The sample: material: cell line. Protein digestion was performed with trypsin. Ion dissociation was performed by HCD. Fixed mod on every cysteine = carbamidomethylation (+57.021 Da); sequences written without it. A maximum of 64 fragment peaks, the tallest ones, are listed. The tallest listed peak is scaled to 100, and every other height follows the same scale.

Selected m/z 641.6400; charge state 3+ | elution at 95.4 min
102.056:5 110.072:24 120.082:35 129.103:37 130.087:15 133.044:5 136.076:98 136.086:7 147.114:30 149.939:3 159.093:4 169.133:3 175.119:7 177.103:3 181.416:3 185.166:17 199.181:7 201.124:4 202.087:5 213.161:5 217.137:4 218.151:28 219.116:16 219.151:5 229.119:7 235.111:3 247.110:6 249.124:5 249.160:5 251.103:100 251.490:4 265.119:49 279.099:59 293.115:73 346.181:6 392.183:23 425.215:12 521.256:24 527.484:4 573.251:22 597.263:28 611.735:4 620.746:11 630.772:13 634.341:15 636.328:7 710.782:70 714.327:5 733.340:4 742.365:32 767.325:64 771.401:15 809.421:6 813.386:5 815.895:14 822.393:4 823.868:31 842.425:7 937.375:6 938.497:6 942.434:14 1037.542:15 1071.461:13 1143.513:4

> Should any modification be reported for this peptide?
Nope.

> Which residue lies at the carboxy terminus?
K (lysine).

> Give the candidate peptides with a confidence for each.
* YEFPDKDWAHISSEAK, probability 0.99

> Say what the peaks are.
102.056 is immonium E, 110.072 is immonium H, 120.082 is immonium F, 129.103 is y1-H2O, 130.087 is y1-NH3, 136.076 is immonium Y, 147.114 is y1, 159.093 is immonium W, 201.124 is y2-NH3, 218.151 is y2, 265.119 is a2, 293.115 is b2, 425.215 is HISS internal, 521.256 is y5, 634.341 is y6, 636.328 is y11 2+, 742.365 is y13 2+, 771.401 is y7, 815.895 is y14 2+, 842.425 is y8

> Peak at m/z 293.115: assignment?
The signal at m/z 293.115 is annotated b2: the first 2 residues (YE), charge 1+.

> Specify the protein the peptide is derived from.
MAP kinase-interacting serine/threonine-protein kinase 1 (MKNK1, Q9BUB5), residues 333 to 348.